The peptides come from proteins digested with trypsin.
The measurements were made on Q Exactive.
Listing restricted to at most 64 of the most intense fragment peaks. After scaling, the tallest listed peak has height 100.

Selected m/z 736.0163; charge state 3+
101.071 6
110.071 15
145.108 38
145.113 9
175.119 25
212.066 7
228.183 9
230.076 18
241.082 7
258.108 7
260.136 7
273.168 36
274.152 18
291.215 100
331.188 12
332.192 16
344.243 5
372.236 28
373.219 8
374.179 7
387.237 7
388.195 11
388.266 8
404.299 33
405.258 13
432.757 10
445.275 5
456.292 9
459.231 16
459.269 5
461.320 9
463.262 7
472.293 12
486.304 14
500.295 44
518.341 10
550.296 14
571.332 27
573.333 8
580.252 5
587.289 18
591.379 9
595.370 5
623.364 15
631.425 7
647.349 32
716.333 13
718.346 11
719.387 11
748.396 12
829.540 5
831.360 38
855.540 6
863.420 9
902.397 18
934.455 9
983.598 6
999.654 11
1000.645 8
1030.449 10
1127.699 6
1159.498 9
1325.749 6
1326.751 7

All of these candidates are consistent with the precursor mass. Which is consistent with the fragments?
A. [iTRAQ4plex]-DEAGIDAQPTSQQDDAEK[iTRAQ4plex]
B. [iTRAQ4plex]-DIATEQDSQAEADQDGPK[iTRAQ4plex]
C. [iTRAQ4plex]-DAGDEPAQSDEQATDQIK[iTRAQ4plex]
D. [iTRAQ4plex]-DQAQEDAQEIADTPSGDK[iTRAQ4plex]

D - [iTRAQ4plex]-DQAQEDAQEIADTPSGDK[iTRAQ4plex].

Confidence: firm
Matched peaks:
101.071  Imm-Q
145.108  intact tag
260.136  b1
291.215  y1
388.195  b2
459.231  b3
463.262  y3
550.296  y4
587.289  b4
647.349  y5
716.333  b5
748.396  y6
831.360  b6
863.420  y7
902.397  b7
934.455  y8
1030.449  b8
1159.498  b9